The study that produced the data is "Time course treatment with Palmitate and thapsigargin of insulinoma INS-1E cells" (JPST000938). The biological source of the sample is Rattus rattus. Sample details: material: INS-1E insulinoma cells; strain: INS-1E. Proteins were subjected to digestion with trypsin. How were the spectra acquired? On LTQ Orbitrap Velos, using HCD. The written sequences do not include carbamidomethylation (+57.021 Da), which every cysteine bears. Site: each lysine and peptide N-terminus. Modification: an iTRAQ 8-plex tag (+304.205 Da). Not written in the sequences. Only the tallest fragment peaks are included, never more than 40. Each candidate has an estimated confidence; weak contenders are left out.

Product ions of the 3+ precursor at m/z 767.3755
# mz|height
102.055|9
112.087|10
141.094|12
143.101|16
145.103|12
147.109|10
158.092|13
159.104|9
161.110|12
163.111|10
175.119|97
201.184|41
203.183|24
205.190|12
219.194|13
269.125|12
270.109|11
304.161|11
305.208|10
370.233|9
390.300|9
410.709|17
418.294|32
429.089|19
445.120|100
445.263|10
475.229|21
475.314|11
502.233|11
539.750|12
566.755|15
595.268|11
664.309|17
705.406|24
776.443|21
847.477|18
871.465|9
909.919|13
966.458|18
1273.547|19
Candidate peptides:
- LGTEAAVM[Oxidation]EEERCTVER, probability 0.99
PTMs: oxidation on M8
Mass error: -1.9 ppm
Observed mass: 2299.105 Da
Labelled peaks: Imm-E (102.055) | Imm-R-NH3 (112.087) | y1-NH3 (158.092) | y1 (175.119) | y2 (304.161) | intact tag (305.208) | a1 (390.300) | y6²⁺ (410.709) | b1 (418.294) | y7²⁺ (475.229) | b2 (475.314) | y8²⁺ (539.750) | y9-H2O²⁺ (595.268) | y5 (664.309) | b4 (705.406) | b5 (776.443) | b6 (847.477)